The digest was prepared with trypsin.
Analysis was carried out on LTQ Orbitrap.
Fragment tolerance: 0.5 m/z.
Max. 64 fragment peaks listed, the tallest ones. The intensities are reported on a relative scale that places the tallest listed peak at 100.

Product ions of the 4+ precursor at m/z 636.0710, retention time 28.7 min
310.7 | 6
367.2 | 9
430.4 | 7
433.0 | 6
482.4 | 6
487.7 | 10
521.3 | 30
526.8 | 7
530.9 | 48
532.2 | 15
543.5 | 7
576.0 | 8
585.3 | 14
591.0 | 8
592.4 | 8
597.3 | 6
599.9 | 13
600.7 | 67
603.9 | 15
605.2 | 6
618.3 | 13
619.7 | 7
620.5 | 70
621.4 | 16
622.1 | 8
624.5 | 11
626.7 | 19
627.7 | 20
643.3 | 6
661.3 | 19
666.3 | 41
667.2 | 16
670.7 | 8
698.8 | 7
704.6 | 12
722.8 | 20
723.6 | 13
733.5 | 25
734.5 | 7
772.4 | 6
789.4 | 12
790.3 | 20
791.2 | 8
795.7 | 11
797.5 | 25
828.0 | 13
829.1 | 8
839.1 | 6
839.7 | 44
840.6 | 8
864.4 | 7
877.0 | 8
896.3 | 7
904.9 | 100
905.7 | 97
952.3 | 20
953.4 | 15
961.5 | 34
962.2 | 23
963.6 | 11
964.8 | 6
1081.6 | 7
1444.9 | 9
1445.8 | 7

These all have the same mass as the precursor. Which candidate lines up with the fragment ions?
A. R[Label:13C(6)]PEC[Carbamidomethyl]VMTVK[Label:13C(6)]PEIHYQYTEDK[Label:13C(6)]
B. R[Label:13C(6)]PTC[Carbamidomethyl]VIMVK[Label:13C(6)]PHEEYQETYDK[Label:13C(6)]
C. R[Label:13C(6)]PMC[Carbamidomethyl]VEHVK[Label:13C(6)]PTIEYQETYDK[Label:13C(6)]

Selected: B, R[Label:13C(6)]PTC[Carbamidomethyl]VIMVK[Label:13C(6)]PHEEYQETYDK[Label:13C(6)]. For the b and y ions, the match counts are 12 for A, 32 for B and 14 for C.

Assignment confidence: very high, 99%
Ions assigned: 310.7 [b5^2] | 367.2 [b6^2] | 433.0 [b7^2] | 487.7 [b12^3] | 521.3 [b4] | 530.9 [b13^3] | 532.2 [y4] | 585.3 [b14^3] | 592.4 [a5] | 603.9 [y14^3] | 620.5 [b5] | 621.4 [b5 isotope] | 627.7 [b15^3] | 643.3 [y5-18] | 661.3 [y5] | 666.3 [b11^2] | 704.6 [b17^3] | 722.8 [y11^2] | 733.5 [b6] | 734.5 [b6 isotope] | 772.4 [y6-17] | 789.4 [y6] | 790.3 [y12^2] | 795.7 [b13^2] | 797.5 [b19^3] | 839.7 [y13^2] | 864.4 [b7] | 877.0 [b14^2] | 904.9 [y14^2] | 952.3 [y7] | 953.4 [y7 isotope] | 961.5 [y15^2] | 963.6 [b8] | 964.8 [b8 isotope] | 1081.6 [y8] | 1444.9 [y11] | 1445.8 [y11 isotope]